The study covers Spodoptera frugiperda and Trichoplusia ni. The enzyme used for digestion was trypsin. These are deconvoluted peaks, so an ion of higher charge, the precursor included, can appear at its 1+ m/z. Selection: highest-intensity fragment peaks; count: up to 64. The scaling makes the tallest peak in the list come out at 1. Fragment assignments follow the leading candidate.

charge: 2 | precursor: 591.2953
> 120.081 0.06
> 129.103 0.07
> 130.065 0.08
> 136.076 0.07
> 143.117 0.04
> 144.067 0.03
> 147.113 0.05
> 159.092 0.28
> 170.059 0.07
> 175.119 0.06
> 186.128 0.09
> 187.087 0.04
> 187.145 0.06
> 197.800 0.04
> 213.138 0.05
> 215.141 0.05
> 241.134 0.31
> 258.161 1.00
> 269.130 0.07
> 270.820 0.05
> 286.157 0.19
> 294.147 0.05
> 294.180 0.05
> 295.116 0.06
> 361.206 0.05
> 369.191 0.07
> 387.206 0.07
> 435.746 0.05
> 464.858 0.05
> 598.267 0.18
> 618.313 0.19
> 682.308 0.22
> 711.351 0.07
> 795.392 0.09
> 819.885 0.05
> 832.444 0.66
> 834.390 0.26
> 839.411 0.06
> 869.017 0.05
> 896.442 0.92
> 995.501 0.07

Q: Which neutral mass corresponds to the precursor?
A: (m/z − 1.00728) × 2 = 1180.576 Da.

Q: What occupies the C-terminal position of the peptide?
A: Lysine [K].

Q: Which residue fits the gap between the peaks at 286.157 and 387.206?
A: Spacing 101.049 -> threonine (T), residue mass 101.048.

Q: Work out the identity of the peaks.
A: 129.10 [y1-H2O] | 147.11 [y1] | 159.09 [immonium W] | 187.15 [internal-TI-CO] | 215.14 [internal-TI] | 258.16 [a2] | 286.16 [b2] | 294.15 [y2] | 369.19 [b3-H2O] | 387.21 [b3] | 618.31 [y6-CH4SO] | 682.31 [y6] | 795.39 [y7] | 832.44 [y8-CH4SO] | 896.44 [y8] | 995.50 [y9]

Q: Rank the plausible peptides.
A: WVTIGETTM[Oxidation]K (confidence 99%)